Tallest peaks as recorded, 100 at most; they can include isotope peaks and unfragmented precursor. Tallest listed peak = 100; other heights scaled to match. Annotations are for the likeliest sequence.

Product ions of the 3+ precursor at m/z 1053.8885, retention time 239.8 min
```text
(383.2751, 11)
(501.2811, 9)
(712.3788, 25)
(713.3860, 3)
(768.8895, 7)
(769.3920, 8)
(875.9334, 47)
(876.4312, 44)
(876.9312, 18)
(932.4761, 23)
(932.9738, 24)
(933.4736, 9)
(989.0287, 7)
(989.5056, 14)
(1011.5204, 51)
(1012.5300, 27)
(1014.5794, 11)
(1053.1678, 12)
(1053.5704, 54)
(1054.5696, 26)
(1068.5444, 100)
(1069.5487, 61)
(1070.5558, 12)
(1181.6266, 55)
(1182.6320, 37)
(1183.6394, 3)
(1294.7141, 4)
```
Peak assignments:
ion	m/z
y10+	1068.5444
y10+ M+1	1069.5487
y11+	1181.6266
y9+	1011.5204
y11+ M+1	1182.6320
y9+ M+1	1012.5300
y6+	712.3788
y10+ M+2	1070.5558
b3+	383.2751
y4+	501.2811
y11+ M+2	1183.6394
y6+ M+1	713.3860
Putative IDs:
- RLIKTDFMAAFEDVDLILGPTTPNPAWK	0.90
Monoisotopic mass: 3158.6474 Da
Cleavages seen: 6 of 27
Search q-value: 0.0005
From protein: Glutamyl-tRNA(Gln) amidotransferase subunit A (gatA, A0A2S3WB55)
Protein positions: 380-407
Taxon: Pseudomonas putida
Neutral mass: 3158.644 Da
Order not shown by the fragments: R1-I3, K4-I17, P20-T22, P23-N24, P25-K28

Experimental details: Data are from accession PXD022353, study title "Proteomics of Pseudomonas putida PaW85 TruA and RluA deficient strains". The sample analysed here came from Pseudomonas putida KT2440. Conditions of this sample: strain: PaW85 (KT2440 isogenic); material: whole cells; genotype: wild type; medium: M9 glucose + casamino acids; time: mid-log phase. The protease here was trypsin. Data acquired on LTQ Orbitrap XL.